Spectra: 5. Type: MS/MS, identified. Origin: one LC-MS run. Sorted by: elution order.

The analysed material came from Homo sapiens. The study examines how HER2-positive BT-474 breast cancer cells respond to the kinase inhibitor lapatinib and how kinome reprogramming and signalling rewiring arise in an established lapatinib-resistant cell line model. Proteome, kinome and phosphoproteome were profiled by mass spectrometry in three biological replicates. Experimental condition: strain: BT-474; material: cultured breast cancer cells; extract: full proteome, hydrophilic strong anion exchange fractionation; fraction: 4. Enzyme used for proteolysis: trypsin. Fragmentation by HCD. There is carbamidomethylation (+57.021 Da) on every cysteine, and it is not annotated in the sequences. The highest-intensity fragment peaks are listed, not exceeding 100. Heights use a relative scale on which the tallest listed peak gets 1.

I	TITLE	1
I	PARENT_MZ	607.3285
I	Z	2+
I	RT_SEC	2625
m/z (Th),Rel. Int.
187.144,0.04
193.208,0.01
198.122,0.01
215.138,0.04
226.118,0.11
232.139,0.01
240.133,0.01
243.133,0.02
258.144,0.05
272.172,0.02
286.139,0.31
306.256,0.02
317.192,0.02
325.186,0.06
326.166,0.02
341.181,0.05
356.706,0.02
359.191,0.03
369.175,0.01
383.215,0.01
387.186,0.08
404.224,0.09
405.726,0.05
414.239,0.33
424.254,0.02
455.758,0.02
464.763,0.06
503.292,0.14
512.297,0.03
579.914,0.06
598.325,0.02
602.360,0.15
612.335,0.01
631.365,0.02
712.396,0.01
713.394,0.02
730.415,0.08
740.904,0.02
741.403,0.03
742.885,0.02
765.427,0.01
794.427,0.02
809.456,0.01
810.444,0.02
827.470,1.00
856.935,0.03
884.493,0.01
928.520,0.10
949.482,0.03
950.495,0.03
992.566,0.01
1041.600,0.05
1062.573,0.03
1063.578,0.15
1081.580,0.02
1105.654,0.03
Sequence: [+43.0058]-ELTPQVVSAAR
Confidence in the match: 99%
Elemental formula: C51H88N16O18
Protein: Vinculin (VCL, P18206)
Taxon: Homo sapiens
Residues the ladder does not order: A9-R11
Assignments: int. LT-CO at 187.144, int. PQ-CO at 198.122, int. LT at 215.138, int. PQ at 226.118, a2 at 258.144, b2 at 286.139, y3 at 317.192, int. PQV at 325.186, y7-H2O(2+) at 356.706, a3 at 359.191, b3-H2O at 369.175, b3 at 387.186, y4 at 404.224, y8-NH3(2+) at 405.726, y8(2+) at 414.239, int. PQVV at 424.254, y9-H2O(2+) at 455.758, y9(2+) at 464.763, y5 at 503.292, y10-H2O(2+) at 512.297, parent-H2O(2+) at 598.325, y6 at 602.360, y7-NH3 at 713.394, y7 at 730.415, y8-H2O at 809.456, y8 at 827.470, y9 at 928.520, b9-H2O at 950.495, y10 at 1041.600

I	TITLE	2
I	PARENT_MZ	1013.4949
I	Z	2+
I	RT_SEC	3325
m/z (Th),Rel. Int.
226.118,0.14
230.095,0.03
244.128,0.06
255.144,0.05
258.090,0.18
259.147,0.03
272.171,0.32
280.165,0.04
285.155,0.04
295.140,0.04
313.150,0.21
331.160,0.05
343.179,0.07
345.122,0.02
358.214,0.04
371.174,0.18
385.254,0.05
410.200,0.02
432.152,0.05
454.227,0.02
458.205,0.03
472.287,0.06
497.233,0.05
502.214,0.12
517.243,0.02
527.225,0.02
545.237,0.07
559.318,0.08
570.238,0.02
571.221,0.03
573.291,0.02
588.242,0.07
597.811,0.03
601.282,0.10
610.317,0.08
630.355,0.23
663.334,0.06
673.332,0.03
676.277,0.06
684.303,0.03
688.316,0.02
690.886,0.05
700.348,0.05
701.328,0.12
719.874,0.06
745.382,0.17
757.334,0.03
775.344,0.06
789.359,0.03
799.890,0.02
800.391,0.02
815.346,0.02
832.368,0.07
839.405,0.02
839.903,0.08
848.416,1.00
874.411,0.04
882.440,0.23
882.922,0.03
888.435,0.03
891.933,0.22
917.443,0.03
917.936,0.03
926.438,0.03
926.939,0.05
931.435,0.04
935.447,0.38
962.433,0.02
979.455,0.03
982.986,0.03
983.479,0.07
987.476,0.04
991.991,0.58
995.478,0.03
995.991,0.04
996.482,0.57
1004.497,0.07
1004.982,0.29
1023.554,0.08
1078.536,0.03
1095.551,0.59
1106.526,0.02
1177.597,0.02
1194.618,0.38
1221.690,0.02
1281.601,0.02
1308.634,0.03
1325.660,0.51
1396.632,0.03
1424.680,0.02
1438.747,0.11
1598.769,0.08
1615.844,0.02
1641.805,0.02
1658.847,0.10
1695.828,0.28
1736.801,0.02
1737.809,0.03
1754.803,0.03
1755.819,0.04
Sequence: [+43.0058]-LSSPCIMVVNHDASSIPR
Confidence in the match: 99%
Elemental formula: C84H140N26O28S2
Protein: RNA cytosine C(5)-methyltransferase NSUN2 (NSUN2, Q08J23)
Taxon: Homo sapiens
Residues the ladder does not order: none
Assignments: b2-H2O at 226.118, int. PC-CO at 230.095, b2 at 244.128, y2-NH3 at 255.144, int. PC at 258.090, y2 at 272.171, b3-H2O at 313.150, b3 at 331.160, int. SPC at 345.122, int. PCI at 371.174, y3 at 385.254, b4-H2O at 410.200, int. SSPC at 432.152, int. SPCI at 458.205, y4 at 472.287, int. PCIM at 502.214, y5 at 559.318, b5-H2O at 570.238, b5 at 588.242, y11(2+) at 597.811, int. PCIMV at 601.282, y6 at 630.355, y12(2+) at 663.334, a6 at 673.332, int. PCIMVV at 700.348, b6 at 701.328, y13(2+) at 719.874, y7 at 745.382, y14(2+) at 799.890, y14(2+) 13C at 800.391, b7 at 832.368, y15-H2O(2+) at 839.405, y15-NH3(2+) at 839.903, y15(2+) at 848.416, y8 at 882.440, y16-H2O(2+) at 882.922, y16(2+) at 891.933, b17(2+) at 926.438, y17-NH3(2+) at 926.939, b8 at 931.435, y17(2+) at 935.447, y9-NH3 at 979.455, y9 at 996.482, parent-H2O(2+) at 1004.497, parent-NH3(2+) at 1004.982, y10 at 1095.551, y11-NH3 at 1177.597, y11 at 1194.618, b11 at 1281.601, y12-NH3 at 1308.634, y12 at 1325.660, b12 at 1396.632, y13 at 1438.747, y14 at 1598.769, y15 at 1695.828, b16-H2O at 1736.801, b16-H2O 13C at 1737.809, b16 at 1754.803, b16 13C at 1755.819

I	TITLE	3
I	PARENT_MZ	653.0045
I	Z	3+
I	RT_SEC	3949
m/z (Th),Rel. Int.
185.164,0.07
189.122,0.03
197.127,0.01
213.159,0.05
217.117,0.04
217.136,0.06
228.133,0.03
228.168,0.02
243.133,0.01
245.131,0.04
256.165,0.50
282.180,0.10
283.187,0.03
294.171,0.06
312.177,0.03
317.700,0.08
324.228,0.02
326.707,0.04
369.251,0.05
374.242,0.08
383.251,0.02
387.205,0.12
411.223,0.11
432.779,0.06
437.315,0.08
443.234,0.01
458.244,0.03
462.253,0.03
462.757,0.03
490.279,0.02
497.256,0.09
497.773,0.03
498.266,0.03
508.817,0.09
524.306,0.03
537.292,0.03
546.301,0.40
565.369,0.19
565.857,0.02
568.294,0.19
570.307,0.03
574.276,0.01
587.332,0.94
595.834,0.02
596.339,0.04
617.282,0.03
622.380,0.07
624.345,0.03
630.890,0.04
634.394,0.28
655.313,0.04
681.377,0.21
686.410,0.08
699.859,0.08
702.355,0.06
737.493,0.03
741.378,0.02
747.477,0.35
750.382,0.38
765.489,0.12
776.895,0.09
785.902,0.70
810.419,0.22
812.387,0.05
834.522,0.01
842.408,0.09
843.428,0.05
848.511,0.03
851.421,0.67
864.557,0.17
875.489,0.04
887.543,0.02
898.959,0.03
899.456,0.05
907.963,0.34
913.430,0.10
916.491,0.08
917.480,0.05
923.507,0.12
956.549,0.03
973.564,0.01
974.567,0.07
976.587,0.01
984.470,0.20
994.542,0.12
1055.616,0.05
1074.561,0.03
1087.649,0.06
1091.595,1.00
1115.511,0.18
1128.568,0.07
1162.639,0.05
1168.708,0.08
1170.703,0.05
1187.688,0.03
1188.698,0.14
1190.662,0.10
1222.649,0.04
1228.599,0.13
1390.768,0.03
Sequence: [+43.0058]-VLMATNRPDTLDPALMR
Confidence in the match: 99%
Elemental formula: C82H141N25O26S2
Protein: 26S proteasome regulatory subunit 7 (PSMC2, P35998)
Taxon: Homo sapiens
Residues the ladder does not order: N6-R7, P8-D9, T10-L11, A14-R17
Assignments: a2 at 228.168, b2 at 256.165, int. PAL at 282.180, y5(2+) at 294.171, b3 at 387.205, int. ATNR at 443.234, b4 at 458.244, y4 at 490.279, y5-NH3 at 570.307, y5 at 587.332, y12(2+) at 699.859, y6 at 702.355, y13-H2O(2+) at 741.378, y13(2+) at 750.382, y14-H2O(2+) at 776.895, y14(2+) at 785.902, y15(2+) at 851.421, y16-H2O(2+) at 898.959, y8-NH3 at 899.456, y16(2+) at 907.963, y8 at 916.491, y10 at 1128.568

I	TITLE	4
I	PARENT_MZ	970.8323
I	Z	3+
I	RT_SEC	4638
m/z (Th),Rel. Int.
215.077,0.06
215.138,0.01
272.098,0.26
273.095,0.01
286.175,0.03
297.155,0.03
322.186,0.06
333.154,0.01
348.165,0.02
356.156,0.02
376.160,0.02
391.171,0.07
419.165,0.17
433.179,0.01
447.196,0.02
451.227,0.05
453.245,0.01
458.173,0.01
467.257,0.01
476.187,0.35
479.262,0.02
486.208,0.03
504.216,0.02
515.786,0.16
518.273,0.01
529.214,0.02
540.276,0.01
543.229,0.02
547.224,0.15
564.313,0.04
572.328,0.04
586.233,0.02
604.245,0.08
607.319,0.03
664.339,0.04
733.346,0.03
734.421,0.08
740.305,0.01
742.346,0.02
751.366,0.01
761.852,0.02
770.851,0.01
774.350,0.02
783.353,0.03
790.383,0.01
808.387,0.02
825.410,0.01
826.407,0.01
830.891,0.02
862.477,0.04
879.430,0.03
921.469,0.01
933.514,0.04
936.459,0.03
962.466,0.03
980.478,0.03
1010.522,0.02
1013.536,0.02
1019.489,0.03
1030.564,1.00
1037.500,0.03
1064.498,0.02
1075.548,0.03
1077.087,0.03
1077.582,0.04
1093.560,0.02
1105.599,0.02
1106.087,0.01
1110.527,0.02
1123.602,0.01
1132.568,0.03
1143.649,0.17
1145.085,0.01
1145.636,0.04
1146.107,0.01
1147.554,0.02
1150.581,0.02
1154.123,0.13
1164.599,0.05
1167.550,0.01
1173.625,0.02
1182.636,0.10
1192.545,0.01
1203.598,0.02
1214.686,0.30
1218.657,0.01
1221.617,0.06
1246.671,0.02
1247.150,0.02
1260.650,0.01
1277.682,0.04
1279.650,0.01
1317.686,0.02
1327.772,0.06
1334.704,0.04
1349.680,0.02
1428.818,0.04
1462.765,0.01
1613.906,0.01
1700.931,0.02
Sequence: [+43.0058]-GGGGFGAGPGPGGLQSGQTIALPAQGLIEFR
Confidence in the match: 99%
Elemental formula: C128H200N38O40
Protein: Transcriptional regulator protein Pur-beta (PURB, Q96QR8)
Taxon: Homo sapiens
Residues the ladder does not order: G1-G3, P11-Q15, G17-Q18, G26-L27, F30-R31
Assignments: b3 at 215.077, int. TI at 215.138, b4 at 272.098, int. TIA at 286.175, int. PAQ at 297.155, y2 at 322.186, int. GFGA at 333.154, a5 at 391.171, b5 at 419.165, y3 at 451.227, int. PGGLQ at 453.245, b6-H2O at 458.173, y8(2+) at 467.257, b6 at 476.187, int. PGPGGL at 479.262, y9(2+) at 515.786, b7-H2O at 529.214, int. PGGLQS at 540.276, b7 at 547.224, y4 at 564.313, y10(2+) at 572.328, b8-H2O at 586.233, b8 at 604.245, y6 at 734.421, b10-H2O at 740.305, y7 at 862.477, y8 at 933.514, y9-NH3 at 1013.536, y9 at 1030.564, b14-H2O at 1064.498, y21(2+) at 1077.087, y21(2+) 13C at 1077.582, y22(2+) at 1105.599, y10 at 1143.649, y23(2+) at 1154.123, y24-H2O(2+) at 1173.625, y24(2+) at 1182.636, b15-H2O at 1192.545, y11 at 1214.686, y26(2+) at 1246.671, y12 at 1327.772, y13 at 1428.818, y15 at 1613.906, y16 at 1700.931

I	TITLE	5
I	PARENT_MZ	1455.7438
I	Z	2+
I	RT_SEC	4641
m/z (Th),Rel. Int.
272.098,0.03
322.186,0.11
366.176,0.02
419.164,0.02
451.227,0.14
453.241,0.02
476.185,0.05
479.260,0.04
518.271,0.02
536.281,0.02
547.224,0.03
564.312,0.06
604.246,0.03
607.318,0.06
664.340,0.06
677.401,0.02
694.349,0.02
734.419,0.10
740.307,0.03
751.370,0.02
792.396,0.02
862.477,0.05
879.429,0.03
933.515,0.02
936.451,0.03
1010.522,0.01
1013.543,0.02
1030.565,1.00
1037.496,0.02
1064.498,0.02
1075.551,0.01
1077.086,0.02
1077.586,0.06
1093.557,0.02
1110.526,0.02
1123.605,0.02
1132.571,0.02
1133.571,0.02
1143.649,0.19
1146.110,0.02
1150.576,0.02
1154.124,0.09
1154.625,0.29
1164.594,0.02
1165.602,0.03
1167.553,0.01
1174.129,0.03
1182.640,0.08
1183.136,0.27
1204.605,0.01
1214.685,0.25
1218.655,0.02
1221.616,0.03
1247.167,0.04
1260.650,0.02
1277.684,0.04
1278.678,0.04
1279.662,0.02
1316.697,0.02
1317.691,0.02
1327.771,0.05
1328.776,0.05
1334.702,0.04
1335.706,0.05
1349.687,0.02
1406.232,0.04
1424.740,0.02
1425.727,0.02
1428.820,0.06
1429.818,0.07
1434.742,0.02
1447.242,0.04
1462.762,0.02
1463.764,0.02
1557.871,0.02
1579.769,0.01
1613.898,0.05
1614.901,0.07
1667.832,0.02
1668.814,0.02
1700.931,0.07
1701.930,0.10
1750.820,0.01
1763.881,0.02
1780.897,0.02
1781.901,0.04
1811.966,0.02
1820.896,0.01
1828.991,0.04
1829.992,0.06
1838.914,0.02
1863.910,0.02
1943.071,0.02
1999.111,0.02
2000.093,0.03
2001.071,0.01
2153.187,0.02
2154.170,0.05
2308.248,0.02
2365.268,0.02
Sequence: [+43.0058]-GGGGFGAGPGPGGLQSGQTIALPAQGLIEFR
Confidence in the match: 99%
Elemental formula: C128H200N38O40
Protein: Transcriptional regulator protein Pur-beta (PURB, Q96QR8)
Taxon: Homo sapiens
Residues the ladder does not order: G1-G4, P9-G10, P11-L14, G17-Q18, F30-R31
Assignments: b4 at 272.098, y2 at 322.186, int. PGPGG at 366.176, b5 at 419.164, y3 at 451.227, int. PGGLQ at 453.241, b6 at 476.185, int. PGPGGL at 479.260, b7 at 547.224, y4 at 564.312, b8 at 604.246, y5 at 677.401, y6 at 734.419, b10-H2O at 740.307, y7 at 862.477, y8 at 933.515, y9-NH3 at 1013.543, y9 at 1030.565, b14-H2O at 1064.498, y21(2+) at 1077.086, y10 at 1143.649, y23(2+) at 1154.124, y24-NH3(2+) at 1174.129, y24(2+) at 1182.640, y11 at 1214.685, y12 at 1327.771, y12 13C at 1328.776, y13 at 1428.820, y13 13C at 1429.818, parent-NH3(2+) at 1447.242, y15 at 1613.898, y15 13C at 1614.901, y16 at 1700.931, y16 13C at 1701.930, b21-NH3 at 1750.820, y17-NH3 at 1811.966, y17 at 1828.991, y17 13C at 1829.992, b22-NH3 at 1863.910